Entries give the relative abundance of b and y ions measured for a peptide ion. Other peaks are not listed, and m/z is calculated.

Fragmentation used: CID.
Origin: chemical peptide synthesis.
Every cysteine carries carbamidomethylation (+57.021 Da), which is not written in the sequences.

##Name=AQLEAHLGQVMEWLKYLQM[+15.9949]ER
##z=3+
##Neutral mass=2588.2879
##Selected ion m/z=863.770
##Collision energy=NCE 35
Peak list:
"313.187","4" <b3>;
"442.230","4" <b4>;
"451.197","5" <y3>;
"492.253","9" <y7^2>;
"513.267","5" <b5>;
"548.795","5" <y8^2>;
"579.255","12" <y4>;
"589.803","2" <b11^2>;
"641.834","11" <y9^2>;
"650.326","14" <b6>;
"654.324","9" <b12^2>;
"692.340","18" <y5>;
"706.356","7" <y10^2>;
"747.364","12" <b13^2>;
"763.410","36" <b7>;
"771.876","7" <y11^2>;
"803.906","7" <b14^2>;
"820.431","12" <b8>;
"821.410","11" <y12^2>;
"855.403","54" <y6>;
"885.439","5" <y13^2>;
"913.950","100" <y14^2>;
"948.490","5" <b9>;
"949.485","16" <b16^2>;
"970.492","54" <y15^2>;
"983.498","29" <y7>;
"1006.027","7" <b17^2>;
"1039.021","98" <y16^2>;
"1047.558","11" <b10>;
"1070.056","7" <b18^2>;
"1074.540","77" <y17^2>;
"1096.582","11" <y8>;
"1139.061","59" <y18^2>;
"1143.574","4" <b19^2>;
"1178.599","9" <b11>;
"1195.603","70" <y19^2>;
"1208.095","5" <b20^2>;
"1282.661","5" <y9>;
"1307.641","18" <b12>;
"1411.704","4" <y10>;
"1493.721","5" <b13>;
"1542.744","2" <y11>;
"1606.805","9" <b14>

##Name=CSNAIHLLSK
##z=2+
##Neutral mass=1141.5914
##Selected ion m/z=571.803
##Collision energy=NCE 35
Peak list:
"234.145","28" <y2>;
"248.070","16" <b2>;
"299.190","2" <y5^2>;
"342.150","5" <b6^2>;
"347.229","30" <y3>;
"355.732","2" <y6^2>;
"362.113","15" <b3>;
"391.250","2" <y7^2>;
"433.150","49" <b4>;
"448.272","13" <y8^2>;
"455.234","10" <b8^2>;
"460.313","44" <y4>;
"491.788","12" <y9^2>;
"498.750","12" <b9^2>;
"546.234","21" <b5>;
"597.372","100" <y5>;
"683.293","26" <b6>;
"710.456","63" <y6>;
"781.493","35" <y7>;
"796.377","33" <b7>;
"895.536","56" <y8>;
"909.461","60" <b8>;
"982.568","10" <y9>;
"996.493","24" <b9>

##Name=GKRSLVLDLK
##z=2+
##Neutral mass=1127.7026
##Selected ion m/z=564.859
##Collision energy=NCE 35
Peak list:
"260.197","39" <y2>;
"321.208","1" <b6^2>;
"342.225","8" <b3>;
"375.224","4" <y3>;
"377.750","3" <b7^2>;
"429.257","1" <b4>;
"435.264","9" <b8^2>;
"472.300","2" <y8^2>;
"488.308","3" <y4>;
"491.806","15" <b9^2>;
"536.348","3" <y9^2>;
"542.341","7" <b5>;
"641.409","12" <b6>;
"754.493","9" <b7>;
"787.492","2" <y7>;
"869.520","100" <b8>;
"943.594","1" <y8>;
"982.604","15" <b9>

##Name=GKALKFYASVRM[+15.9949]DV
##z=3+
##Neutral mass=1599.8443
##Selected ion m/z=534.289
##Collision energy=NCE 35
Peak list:
"186.124","6" <b2>;
"257.161","5" <b3>;
"268.628","2" <y4^2>;
"318.163","6" <y5^2>;
"361.679","6" <y6^2>;
"370.245","9" <b4>;
"397.197","2" <y7^2>;
"404.739","4" <b7^2>;
"440.258","6" <b8^2>;
"478.729","2" <y8^2>;
"483.774","4" <b9^2>;
"498.340","8" <b5>;
"552.263","1" <y9^2>;
"611.359","2" <b11^2>;
"616.311","9" <y10^2>;
"635.318","11" <y5>;
"645.408","5" <b6>;
"672.853","16" <y11^2>;
"684.876","1" <b12^2>;
"708.371","100" <y12^2>;
"722.350","20" <y6>;
"793.387","9" <y7>;
"808.472","5" <b7>;
"879.509","6" <b8>;
"956.451","4" <y8>;
"966.541","4" <b9>;
"1065.609","1" <b10>;
"1103.519","2" <y9>

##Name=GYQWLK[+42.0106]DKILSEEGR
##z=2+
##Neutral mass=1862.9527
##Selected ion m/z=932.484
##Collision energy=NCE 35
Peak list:
"349.151","6" <b3>;
"361.183","20" <y3>;
"402.217","3" <y7^2>;
"466.264","1" <y8^2>;
"467.227","2" <b7^2>;
"490.226","17" <y4>;
"523.777","2" <y9^2>;
"531.274","13" <b8^2>;
"535.230","14" <b4>;
"577.258","58" <y5>;
"587.816","73" <b9^2>;
"608.830","14" <y10^2>;
"644.358","3" <b10^2>;
"648.314","28" <b5>;
"665.372","11" <y11^2>;
"690.342","76" <y6>;
"752.396","17" <b12^2>;
"758.412","50" <y12^2>;
"803.426","65" <y7>;
"816.917","3" <b13^2>;
"818.420","24" <b6>;
"822.441","22" <y13^2>;
"845.428","1" <b14^2>;
"903.973","25" <y14^2>;
"1046.548","87" <y9>;
"1061.542","8" <b8>;
"1174.625","47" <b9>;
"1216.653","100" <y10>;
"1287.710","32" <b10>;
"1329.737","49" <y11>;
"1374.742","5" <b11>;
"1503.784","13" <b12>;
"1515.817","23" <y12>;
"1632.827","17" <b13>;
"1643.875","2" <y13>;
"1689.848","10" <b14>

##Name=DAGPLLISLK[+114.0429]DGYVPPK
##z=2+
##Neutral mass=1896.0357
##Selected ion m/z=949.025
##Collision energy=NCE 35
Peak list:
"341.146","77" <b4>;
"440.287","9" <y4>;
"454.230","5" <b5>;
"565.814","6" <y9^2>;
"567.314","15" <b6>;
"603.350","8" <y5>;
"609.330","2" <y10^2>;
"619.343","2" <b11^2>;
"660.372","22" <y6>;
"665.872","3" <y11^2>;
"680.398","36" <b7>;
"722.414","4" <y12^2>;
"729.385","3" <b13^2>;
"767.430","6" <b8>;
"775.398","17" <y7>;
"778.920","5" <b14^2>;
"778.956","5" <y13^2>;
"827.482","11" <y14^2>;
"855.993","22" <y15^2>;
"875.972","7" <b16^2>;
"880.514","17" <b9>;
"891.512","12" <y16^2>;
"1017.536","25" <y8>;
"1122.652","10" <b10>;
"1130.620","15" <y9>;
"1217.652","90" <y10>;
"1237.679","11" <b11>;
"1294.700","7" <b12>;
"1330.737","50" <y11>;
"1443.821","10" <y12>;
"1457.763","7" <b13>;
"1556.832","100" <b14>;
"1653.885","1" <b15>;
"1750.937","2" <b16>

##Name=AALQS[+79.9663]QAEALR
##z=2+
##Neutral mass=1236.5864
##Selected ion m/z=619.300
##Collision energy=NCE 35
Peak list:
"175.119","7" <y1>;
"256.166","13" <b3>;
"280.164","1" <y5^2>;
"288.203","31" <y2>;
"344.193","4" <y6^2>;
"359.240","56" <y3>;
"384.224","15" <b4>;
"427.692","6" <y7^2>;
"488.283","45" <y4>;
"491.721","36" <y8^2>;
"548.263","100" <y9^2>;
"551.223","3" <b5>;
"559.320","38" <y5>;
"583.782","28" <y10^2>;
"679.281","5" <b6>;
"687.378","14" <y6>;
"750.318","10" <b7>;
"854.377","43" <y7>;
"879.361","16" <b8>;
"950.398","10" <b9>;
"982.435","4" <y8>;
"1063.482","32" <b10>;
"1095.519","2" <y9>

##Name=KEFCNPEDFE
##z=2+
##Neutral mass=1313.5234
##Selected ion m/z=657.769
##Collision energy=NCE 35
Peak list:
"258.145","3" <b2>;
"295.129","40" <y2>;
"340.147","13" <b5^2>;
"388.673","1" <b6^2>;
"405.213","10" <b3>;
"410.156","9" <y3>;
"453.195","14" <b7^2>;
"510.708","28" <b8^2>;
"539.198","3" <y4>;
"565.244","29" <b4>;
"584.242","89" <b9^2>;
"636.251","100" <y5>;
"679.287","63" <b5>;
"750.294","21" <y6>;
"776.340","4" <b6>;
"905.382","42" <b7>;
"910.325","11" <y7>;
"1020.409","97" <b8>;
"1057.393","8" <y8>;
"1167.478","53" <b9>;
"1186.436","2" <y9>

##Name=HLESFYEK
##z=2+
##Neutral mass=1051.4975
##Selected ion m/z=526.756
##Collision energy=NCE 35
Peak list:
"234.116","3" <b4^2>;
"251.150","46" <b2>;
"276.155","7" <y2>;
"293.647","3" <y4^2>;
"380.193","7" <b3>;
"389.182","4" <b6^2>;
"439.219","9" <y3>;
"453.703","10" <b7^2>;
"458.227","5" <y7^2>;
"467.225","15" <b4>;
"586.287","7" <y4>;
"614.293","12" <b5>;
"673.319","22" <y5>;
"777.357","17" <b6>;
"802.362","100" <y6>;
"906.399","32" <b7>;
"915.446","49" <y7>

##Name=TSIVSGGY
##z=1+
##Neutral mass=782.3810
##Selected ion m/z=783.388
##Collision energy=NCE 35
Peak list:
"239.103","6" <y2>;
"296.124","9" <y3>;
"302.171","29" <b3>;
"383.156","56" <y4>;
"401.239","70" <b4>;
"482.225","100" <y5>;
"488.271","33" <b5>;
"545.293","35" <b6>;
"595.309","43" <y6>;
"602.314","89" <b7>;
"682.341","1" <y7>

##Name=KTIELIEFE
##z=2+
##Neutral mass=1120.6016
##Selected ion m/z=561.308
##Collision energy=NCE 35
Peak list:
"295.129","45" <y2>;
"343.234","4" <b3>;
"414.247","2" <b7^2>;
"424.171","37" <y3>;
"472.277","11" <b4>;
"487.781","11" <b8^2>;
"537.255","43" <y4>;
"585.361","48" <b5>;
"650.340","10" <y5>;
"698.445","100" <b6>;
"779.382","7" <y6>;
"827.487","73" <b7>;
"892.466","1" <y7>;
"974.556","41" <b8>

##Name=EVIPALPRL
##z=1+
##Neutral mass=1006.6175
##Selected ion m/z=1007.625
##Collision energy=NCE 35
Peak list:
"342.202","4" <b3>;
"385.256","14" <y3>;
"498.340","6" <y4>;
"510.292","23" <b5>;
"569.377","2" <y5>;
"623.376","15" <b6>;
"666.430","30" <y6>;
"720.429","1" <b7>;
"779.514","11" <y7>;
"876.530","73" <b8>;
"878.582","100" <y8>

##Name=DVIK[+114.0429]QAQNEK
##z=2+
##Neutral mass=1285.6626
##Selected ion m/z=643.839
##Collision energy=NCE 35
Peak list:
"215.103","10" <b2>;
"276.155","5" <y2>;
"328.187","9" <b3>;
"390.198","30" <y3>;
"480.249","42" <y7^2>;
"518.257","20" <y4>;
"536.791","100" <y8^2>;
"570.325","22" <b4>;
"586.325","52" <y9^2>;
"589.294","40" <y5>;
"698.383","11" <b5>;
"717.353","48" <y6>;
"769.420","12" <b6>;
"897.479","19" <b7>;
"959.490","39" <y7>;
"1011.522","9" <b8>;
"1072.575","7" <y8>;
"1140.564","12" <b9>

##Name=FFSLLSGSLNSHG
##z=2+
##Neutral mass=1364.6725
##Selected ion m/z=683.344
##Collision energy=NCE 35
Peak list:
"295.144","10" <b2>;
"382.176","15" <b3>;
"414.173","12" <y4>;
"436.217","8" <y9^2>;
"495.260","12" <b4>;
"527.257","30" <y5>;
"536.275","18" <y11^2>;
"608.344","73" <b5>;
"609.809","43" <y12^2>;
"614.289","22" <y6>;
"645.828","95" <b12^2>;
"671.311","50" <y7>;
"695.376","8" <b6>;
"752.398","10" <b7>;
"758.343","100" <y8>;
"839.430","12" <b8>;
"871.427","48" <y9>;
"952.514","10" <b9>;
"984.511","15" <y10>;
"1066.557","5" <b10>;
"1071.543","27" <y11>